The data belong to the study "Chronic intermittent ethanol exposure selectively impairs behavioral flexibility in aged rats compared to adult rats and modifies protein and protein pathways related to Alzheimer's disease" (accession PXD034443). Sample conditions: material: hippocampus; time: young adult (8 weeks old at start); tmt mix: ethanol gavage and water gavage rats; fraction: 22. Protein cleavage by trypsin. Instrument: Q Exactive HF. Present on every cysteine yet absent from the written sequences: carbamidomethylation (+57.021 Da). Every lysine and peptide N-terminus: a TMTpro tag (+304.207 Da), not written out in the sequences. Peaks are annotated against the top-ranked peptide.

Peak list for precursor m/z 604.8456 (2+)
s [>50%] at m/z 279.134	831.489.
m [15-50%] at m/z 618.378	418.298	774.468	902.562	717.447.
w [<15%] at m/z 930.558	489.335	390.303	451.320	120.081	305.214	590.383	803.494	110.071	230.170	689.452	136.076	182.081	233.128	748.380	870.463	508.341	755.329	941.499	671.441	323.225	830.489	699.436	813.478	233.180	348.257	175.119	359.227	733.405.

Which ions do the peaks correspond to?
182.081 [y1], 279.134 [y2], 418.298 [b1], 489.335 [b2], 618.378 [b3], 717.447 [b4], 774.468 [b5], 831.489 [b6], 930.558 [b7], 699.436 [b4-H2O], 813.478 [b6-H2O], 390.303 [a1], 590.383 [a3], 689.452 [a4], 803.494 [a6], 902.562 [a7], 136.076 [imm. Y], 305.214 [tag ion]

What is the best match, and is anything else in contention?
  IAEVGGVPY | 0.99

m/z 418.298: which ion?
Ion: b1. m/z: 418.298. Corresponds to the first residue (I), charge 1+.

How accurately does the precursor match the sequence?
m/z calculated: 604.8459. Resulting error: -0.6 ppm.